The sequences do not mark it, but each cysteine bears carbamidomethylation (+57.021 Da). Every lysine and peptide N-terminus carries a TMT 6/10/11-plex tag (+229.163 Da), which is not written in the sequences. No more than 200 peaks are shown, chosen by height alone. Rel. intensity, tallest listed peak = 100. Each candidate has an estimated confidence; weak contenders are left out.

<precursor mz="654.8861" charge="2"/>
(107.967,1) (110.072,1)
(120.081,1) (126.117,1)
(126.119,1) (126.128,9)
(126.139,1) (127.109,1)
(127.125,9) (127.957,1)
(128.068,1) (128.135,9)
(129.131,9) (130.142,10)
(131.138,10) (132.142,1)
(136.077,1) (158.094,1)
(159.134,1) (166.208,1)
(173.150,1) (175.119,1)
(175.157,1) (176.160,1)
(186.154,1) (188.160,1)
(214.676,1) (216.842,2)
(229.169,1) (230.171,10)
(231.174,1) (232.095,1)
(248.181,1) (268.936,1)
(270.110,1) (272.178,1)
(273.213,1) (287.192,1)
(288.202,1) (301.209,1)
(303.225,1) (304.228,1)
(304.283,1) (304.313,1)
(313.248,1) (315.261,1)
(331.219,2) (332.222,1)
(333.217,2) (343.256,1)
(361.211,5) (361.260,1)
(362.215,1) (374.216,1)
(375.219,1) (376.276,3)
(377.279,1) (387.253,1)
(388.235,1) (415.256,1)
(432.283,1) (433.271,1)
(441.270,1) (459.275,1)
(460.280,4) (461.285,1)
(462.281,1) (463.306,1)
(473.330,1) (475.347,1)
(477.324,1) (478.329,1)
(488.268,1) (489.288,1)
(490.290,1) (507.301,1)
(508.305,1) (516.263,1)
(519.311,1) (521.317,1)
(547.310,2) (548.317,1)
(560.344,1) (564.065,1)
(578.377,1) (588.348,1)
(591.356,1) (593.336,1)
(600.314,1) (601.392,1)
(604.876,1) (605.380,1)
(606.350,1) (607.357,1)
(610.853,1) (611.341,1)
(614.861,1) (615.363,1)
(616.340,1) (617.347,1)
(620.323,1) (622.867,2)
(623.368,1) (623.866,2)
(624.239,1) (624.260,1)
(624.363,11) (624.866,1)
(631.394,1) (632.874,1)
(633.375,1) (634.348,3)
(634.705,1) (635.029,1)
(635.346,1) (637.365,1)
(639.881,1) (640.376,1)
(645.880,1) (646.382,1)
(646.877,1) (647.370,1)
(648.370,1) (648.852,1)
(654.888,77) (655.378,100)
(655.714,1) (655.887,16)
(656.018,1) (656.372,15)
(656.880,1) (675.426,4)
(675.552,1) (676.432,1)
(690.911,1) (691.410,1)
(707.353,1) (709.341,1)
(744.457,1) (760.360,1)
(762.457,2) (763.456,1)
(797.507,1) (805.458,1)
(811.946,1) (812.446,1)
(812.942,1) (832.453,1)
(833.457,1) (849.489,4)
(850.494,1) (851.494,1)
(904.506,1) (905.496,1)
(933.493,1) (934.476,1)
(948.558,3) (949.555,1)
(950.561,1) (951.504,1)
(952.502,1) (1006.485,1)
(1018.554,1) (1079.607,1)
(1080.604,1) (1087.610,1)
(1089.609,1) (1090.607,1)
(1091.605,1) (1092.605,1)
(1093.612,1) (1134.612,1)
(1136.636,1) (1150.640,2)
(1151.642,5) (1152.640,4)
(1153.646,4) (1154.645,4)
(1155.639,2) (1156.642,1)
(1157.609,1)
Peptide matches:
1) MVSSPTTK (secure)
Modified residues: only the fixed ones | Monoisotopic mass: 1307.7525 Da | Precursor error: +4.0 ppm | Intensity explained: 47% | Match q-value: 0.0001
Peak annotations:
- 126.117: tag reporter
- 126.119: tag reporter
- 126.128: tag reporter
- 127.125: tag reporter
- 128.135: tag reporter
- 129.131: tag reporter
- 130.142: tag reporter
- 131.138: tag reporter
- 132.142: tag reporter isotope
- 230.171: cleaved tag
- 231.174: cleaved tag isotope
- 333.217: a1+
- 361.211: b1+
- 362.215: b1+ isotope
- 376.276: y1+
- 377.279: y1+ isotope
- 432.283: a2+
- 460.280: b2+
- 461.285: b2+ isotope
- 477.324: y2+
- 478.329: y2+ isotope
- 547.310: b3+
- 548.317: b3+ isotope
- 578.377: y3+
- 606.350: a4+
- 607.357: a4+ isotope
- 634.348: b4+
- 635.346: b4+ isotope
- 645.880: precursor-H2O++
- 646.382: precursor-H2O++ isotope
- 654.888: precursor++
- 675.426: y4+
- 676.432: y4+ isotope
- 762.457: y5+
- 763.456: y5+ isotope
- 832.453: b6+
- 833.457: b6+ isotope
- 849.489: y6+
- 850.494: y6+ isotope
- 851.494: y6+ 2nd isotope
- 905.496: a7+
- 933.493: b7+
- 948.558: y7+
- 949.555: y7+ isotope
- 950.561: y7+ 2nd isotope

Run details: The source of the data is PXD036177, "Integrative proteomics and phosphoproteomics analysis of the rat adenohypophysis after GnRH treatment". The sample was prepared from Rattus norvegicus. The sample: material: adenohypophysis; multiplexed conditions: negative control and GnRH (gonadorelin) treated. Digestion: trypsin. MS/MS on Q Exactive HF, fragmentation by HCD.